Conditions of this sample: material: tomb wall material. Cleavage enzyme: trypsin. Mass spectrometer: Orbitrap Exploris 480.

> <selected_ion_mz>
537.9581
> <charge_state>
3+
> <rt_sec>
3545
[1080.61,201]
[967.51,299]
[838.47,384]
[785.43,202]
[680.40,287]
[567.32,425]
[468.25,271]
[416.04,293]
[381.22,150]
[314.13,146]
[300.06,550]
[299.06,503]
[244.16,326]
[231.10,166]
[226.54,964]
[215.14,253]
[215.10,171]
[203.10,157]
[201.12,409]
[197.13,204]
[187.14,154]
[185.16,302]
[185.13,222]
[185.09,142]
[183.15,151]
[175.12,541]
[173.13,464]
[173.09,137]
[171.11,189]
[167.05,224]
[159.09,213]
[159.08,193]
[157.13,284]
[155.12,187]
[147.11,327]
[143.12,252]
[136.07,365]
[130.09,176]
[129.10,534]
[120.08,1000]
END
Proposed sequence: LSTTEIESALVSHPK [99%]
Modifications: none
Calculated monoisotopic mass: 1610.8516 Da
Precursor mass error: +0.6 ppm
Cleavages seen: 10 of 14
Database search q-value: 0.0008
Residues whose order the peaks leave open: L1-S2, T3-E5, S8-A9
Peak identities: 129.10 -> y1-H2O, 130.09 -> y1-NH3, 147.11 -> y1, 173.13 -> a2, 201.12 -> b2, 244.16 -> y2, 381.22 -> y3, 468.25 -> y4, 567.32 -> y5, 680.40 -> y6, 838.47 -> y8, 967.51 -> y9, 1080.61 -> y10